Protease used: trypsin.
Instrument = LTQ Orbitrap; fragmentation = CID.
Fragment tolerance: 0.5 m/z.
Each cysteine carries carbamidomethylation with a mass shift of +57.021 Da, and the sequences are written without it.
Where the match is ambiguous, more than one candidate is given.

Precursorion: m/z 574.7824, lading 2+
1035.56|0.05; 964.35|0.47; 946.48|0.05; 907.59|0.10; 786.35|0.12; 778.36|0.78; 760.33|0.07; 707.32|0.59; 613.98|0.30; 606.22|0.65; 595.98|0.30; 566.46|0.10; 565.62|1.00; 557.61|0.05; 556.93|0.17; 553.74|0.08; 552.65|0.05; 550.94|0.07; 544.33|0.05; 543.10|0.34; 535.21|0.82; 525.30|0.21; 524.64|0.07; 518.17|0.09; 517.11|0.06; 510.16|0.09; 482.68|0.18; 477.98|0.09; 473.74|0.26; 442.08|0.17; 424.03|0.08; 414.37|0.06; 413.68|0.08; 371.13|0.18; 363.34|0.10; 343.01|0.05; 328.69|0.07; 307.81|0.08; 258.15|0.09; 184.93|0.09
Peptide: LAGEASAQ[Deamidated]GTSR (0.90)
Elemental formula: C45H77N15O20
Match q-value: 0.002
Precursor neutral mass: 1147.550 Da
Marked peaks:
- parent-H2O^2, 565.62
- y8, 778.36
- y7, 707.32
- y10, 964.35
- y10-H2O^2, 473.74
- b4, 371.13
- y10^2, 482.68
- b5, 442.08
- b9, 786.35
- y9, 907.59
- y3, 363.34
- y11^2, 518.17
- b2, 184.93
- b5-H2O, 424.03
- y8-H2O, 760.33
- a5, 414.37
- y11, 1035.56
- a4, 343.01